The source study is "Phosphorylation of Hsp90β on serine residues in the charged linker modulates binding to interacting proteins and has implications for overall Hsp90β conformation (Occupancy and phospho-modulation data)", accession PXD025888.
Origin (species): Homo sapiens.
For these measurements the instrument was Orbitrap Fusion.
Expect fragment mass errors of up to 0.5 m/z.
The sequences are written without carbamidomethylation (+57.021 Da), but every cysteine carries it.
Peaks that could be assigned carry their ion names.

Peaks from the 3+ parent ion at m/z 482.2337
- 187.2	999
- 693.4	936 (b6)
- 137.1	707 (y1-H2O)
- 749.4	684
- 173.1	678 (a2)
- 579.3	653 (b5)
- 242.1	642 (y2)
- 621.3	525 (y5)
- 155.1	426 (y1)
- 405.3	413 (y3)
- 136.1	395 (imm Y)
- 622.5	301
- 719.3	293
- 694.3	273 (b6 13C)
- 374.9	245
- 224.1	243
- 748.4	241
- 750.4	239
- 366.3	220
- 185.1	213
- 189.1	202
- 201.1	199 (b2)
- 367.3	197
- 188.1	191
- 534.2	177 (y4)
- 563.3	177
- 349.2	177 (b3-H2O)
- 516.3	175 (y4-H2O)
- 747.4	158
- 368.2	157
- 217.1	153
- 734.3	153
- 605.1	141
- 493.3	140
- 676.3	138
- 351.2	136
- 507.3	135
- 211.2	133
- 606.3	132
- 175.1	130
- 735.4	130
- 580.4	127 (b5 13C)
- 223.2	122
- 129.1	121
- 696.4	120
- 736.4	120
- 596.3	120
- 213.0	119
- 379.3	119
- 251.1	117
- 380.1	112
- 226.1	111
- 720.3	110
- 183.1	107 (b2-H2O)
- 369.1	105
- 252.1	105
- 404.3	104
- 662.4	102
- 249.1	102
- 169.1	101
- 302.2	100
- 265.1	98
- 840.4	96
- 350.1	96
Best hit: SIR[Label:13C(6)15N(4)]PDNMSEYSK[Label:13C(6)15N(2)], 0.99
Mods: a heavy SILAC label on R3 and a heavy SILAC label on K12
Matched intensity: 44%
Bonds covered: 8 of 11